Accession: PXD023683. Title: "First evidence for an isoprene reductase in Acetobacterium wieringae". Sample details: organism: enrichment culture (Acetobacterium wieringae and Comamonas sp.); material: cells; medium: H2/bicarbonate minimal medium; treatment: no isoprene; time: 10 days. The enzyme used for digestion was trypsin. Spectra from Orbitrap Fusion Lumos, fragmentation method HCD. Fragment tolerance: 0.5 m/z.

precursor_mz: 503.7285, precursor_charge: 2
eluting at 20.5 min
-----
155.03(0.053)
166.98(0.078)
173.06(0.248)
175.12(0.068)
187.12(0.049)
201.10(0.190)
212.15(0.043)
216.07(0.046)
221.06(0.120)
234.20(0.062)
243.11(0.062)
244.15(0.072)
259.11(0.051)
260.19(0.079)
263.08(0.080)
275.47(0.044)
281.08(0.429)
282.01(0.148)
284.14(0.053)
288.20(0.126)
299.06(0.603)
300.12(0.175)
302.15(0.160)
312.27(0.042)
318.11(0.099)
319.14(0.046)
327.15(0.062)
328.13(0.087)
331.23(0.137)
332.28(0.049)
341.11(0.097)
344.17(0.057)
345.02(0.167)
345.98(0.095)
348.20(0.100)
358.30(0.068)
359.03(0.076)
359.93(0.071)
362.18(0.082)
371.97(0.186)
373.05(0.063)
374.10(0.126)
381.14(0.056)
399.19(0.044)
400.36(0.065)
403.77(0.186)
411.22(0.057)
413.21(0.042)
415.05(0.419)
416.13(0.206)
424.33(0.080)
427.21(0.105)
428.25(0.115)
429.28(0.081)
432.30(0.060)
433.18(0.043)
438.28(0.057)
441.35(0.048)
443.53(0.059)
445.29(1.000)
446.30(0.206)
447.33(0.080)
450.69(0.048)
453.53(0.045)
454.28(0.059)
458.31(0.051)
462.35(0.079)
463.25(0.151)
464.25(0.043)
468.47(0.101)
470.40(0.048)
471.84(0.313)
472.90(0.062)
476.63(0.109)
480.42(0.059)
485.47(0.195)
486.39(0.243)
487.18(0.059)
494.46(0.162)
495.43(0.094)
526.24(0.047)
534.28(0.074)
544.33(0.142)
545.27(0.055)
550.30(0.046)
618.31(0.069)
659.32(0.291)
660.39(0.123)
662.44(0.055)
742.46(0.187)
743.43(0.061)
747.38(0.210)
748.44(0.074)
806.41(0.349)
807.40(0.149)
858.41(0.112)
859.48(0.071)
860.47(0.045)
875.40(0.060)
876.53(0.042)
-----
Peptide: AEM[Oxidation]DVPNSK
Match confidence: 99%
Calculated monoisotopic mass: 1005.4437 Da; Intensity explained: 30%; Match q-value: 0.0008; Measured neutral mass: 1005.442 Da; Residues whose order the peaks leave open: M3-D4, P6-N7, S8-K9
Assigned peaks: 445.29 = y4; 806.41 = y7; 659.32 = y6 or b6; 173.06 = a2; 446.30 = y4+i; 201.10 = b2; 403.77 = y7(2+); 463.25 = b4; 807.40 = y7+i; 544.33 = y5; 331.23 = y3-17; 428.25 = y4-17; 468.47 = y8(2+); 348.20 = b3 or y3; 534.28 = a5; 234.20 = y2; 545.27 = y5+i; 464.25 = b4+i